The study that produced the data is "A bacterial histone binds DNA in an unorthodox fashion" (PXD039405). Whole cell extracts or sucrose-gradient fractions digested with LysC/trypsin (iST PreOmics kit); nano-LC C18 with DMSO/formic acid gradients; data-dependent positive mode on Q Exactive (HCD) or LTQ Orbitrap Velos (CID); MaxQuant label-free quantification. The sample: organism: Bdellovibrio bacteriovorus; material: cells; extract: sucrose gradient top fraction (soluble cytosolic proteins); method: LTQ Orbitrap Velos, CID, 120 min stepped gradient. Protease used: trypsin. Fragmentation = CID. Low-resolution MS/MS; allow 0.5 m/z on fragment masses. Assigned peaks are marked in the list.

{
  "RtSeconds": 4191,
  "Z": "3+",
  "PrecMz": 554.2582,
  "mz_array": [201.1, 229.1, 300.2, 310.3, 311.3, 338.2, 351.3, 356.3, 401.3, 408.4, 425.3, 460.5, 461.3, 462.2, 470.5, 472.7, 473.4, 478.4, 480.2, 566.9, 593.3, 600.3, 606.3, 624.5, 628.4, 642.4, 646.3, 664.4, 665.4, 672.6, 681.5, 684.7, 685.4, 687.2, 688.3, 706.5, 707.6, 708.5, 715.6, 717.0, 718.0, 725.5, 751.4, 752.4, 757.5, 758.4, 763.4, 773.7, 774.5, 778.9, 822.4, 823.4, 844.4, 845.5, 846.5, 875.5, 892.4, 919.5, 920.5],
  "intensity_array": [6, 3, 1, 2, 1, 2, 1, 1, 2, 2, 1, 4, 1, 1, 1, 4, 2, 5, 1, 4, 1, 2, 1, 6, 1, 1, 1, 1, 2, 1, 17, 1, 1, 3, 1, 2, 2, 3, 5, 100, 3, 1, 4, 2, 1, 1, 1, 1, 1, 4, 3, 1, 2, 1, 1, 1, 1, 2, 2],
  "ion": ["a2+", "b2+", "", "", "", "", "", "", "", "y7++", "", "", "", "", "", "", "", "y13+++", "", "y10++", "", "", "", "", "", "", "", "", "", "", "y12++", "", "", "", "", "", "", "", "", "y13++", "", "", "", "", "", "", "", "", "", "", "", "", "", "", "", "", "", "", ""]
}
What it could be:
* DIANDIGM[Oxidation]HESTVSR - near certain
Modified residues: oxidation on M8 | Calculated monoisotopic mass: 1659.7522 Da | Mass error: +0.3 ppm | Bonds covered: 4 of 14 | Residues the ladder does not order: D1-I2, N4-D5, I6-M8, H9-R15